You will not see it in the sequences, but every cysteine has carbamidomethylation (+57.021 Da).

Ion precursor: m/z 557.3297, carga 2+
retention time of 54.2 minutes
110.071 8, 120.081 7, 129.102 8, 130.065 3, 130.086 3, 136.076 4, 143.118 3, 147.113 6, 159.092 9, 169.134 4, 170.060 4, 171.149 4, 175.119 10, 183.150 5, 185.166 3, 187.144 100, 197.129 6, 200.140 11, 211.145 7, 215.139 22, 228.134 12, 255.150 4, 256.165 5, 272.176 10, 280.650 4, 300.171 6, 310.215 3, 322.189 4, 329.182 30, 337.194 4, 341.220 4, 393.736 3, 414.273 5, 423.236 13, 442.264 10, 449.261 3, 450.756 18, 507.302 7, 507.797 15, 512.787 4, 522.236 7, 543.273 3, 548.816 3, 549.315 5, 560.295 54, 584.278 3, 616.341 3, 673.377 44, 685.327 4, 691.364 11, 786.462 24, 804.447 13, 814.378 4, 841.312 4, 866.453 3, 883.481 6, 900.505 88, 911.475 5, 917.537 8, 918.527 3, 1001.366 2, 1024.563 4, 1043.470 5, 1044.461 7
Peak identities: {"147.113": "y1", "691.364": "y7", "804.447": "y8", "917.537": "y9", "507.797": "y10++", "197.129": "b2", "310.215": "b3", "129.102": "y1-H2O", "130.086": "y1-NH3", "200.140": "y2-H2O", "329.182": "y3-H2O", "900.505": "y9-NH3", "450.756": "y9-NH3++", "169.134": "a2", "548.816": "parent-NH3++", "549.315": "parent-NH3++ M+1"}
First choice: VPLIGSLSEAK - 0.99
Modified residues: none
Elemental formula: C50H88N12O16
Calculated mass: 1112.6441 Da
Mass error: +0.6 ppm
Explained intensity: 33%
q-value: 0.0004
Protein: Glutaminyl-peptide cyclotransferase-like protein (Qpctl, Q8BH73)
Taxon: Mus musculus
Precursor neutral mass: 1112.645 Da
Order taken from the database: G5-A10

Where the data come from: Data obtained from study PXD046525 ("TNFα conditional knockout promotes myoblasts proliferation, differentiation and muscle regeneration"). The analysed material came from Mus musculus. Conditions of this sample: material: primary myoblasts; genotype: floxed control (Tnf flox); time: 2 days differentiation; extract: nuclear protein fraction. Enzyme: trypsin. Acquisition details: instrument Orbitrap Exploris 480, fragmentation HCD.